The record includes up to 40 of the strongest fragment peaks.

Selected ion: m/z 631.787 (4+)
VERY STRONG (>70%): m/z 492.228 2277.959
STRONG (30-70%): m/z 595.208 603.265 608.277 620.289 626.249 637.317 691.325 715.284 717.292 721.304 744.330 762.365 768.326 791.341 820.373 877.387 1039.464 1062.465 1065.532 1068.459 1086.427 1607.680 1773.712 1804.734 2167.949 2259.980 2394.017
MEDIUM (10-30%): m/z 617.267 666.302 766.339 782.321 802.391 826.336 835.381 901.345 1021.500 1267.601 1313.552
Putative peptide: LDQGNLHTSVSSAQGQDAAQSEEK with an aluminium ion in place of three protons (+23.958 Da) (unlocalised)
Reliability: tentative
Neutral mass: 2523.119 Da
Fragment assignments: y4+ 492.23, y5-NH3+ 603.27, y5+ 620.29, y19+++ 666.30, y6+ 691.33, y14-H2O++ 721.30, y7+ 762.37, y8+ 901.35, b10+ 1065.53, y10+ 1086.43, y21+ 2167.95, y22-H2O+ 2277.96, y23-NH3+ 2394.02

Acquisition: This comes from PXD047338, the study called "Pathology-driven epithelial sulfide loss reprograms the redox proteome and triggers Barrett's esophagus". Origin (species): Homo sapiens. Sample conditions: material: esophageal biopsy. The peptides result from digestion with trypsin. Run on timsTOF Pro 2.